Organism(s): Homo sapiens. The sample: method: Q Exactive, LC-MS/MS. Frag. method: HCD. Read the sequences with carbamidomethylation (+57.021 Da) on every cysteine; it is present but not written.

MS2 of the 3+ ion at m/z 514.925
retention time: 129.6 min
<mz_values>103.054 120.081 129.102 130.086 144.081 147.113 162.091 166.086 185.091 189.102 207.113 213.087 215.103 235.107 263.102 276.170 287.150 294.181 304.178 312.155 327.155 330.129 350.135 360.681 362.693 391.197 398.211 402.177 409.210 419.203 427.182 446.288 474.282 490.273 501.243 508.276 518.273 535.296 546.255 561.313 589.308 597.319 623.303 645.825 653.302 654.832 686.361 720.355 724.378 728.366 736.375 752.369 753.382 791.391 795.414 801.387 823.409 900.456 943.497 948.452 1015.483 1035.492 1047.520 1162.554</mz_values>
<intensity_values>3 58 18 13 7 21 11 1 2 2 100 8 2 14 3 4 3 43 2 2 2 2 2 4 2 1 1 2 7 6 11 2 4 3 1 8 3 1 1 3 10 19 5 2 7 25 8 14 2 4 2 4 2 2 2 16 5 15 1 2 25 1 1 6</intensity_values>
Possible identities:
1. SFDFRVAPDVDFK: firm
Modifications: none | Calculated mass: 1541.7514 Da | Matched intensity: 76% | Backbone bonds with an ion: 11 of 12 | Protein: Aminoacylase-1 (ACY1, Q03154) | Residues: 272-284 | Taxon: Homo sapiens | Neutral mass: 1541.753 Da
Peak identities: 207.113: a2, 120.081: imm F, 294.181: y2, 654.832: y11 2+, 147.113: y1, 597.319: y10 2+, 129.102: y1-H2O, 720.355: y6, 235.107: b2, 130.086: y1-NH3, 427.182: int PDVD, 508.276: y4, 213.087: int PD, 409.210: y3, 653.302: b5, 419.203: int DFR, 823.409: b7, 623.303: y5, 276.170: y2-H2O, 474.282: int FRVA, 752.369: b6, 360.681: y6 2+, 728.366: y12 2+, 518.273: int DFRV, 263.102: int FD, 795.414: a7, 312.155: y5 2+, 350.135: b3, 304.178: int FR, 724.378: a6, 791.391: y7, 215.103: int DV, 330.129: int DVD, 327.155: b5 2+, 185.091: int PD-CO, 645.825: y11-H2O 2+, 1035.492: b9, 391.197: y3-H2O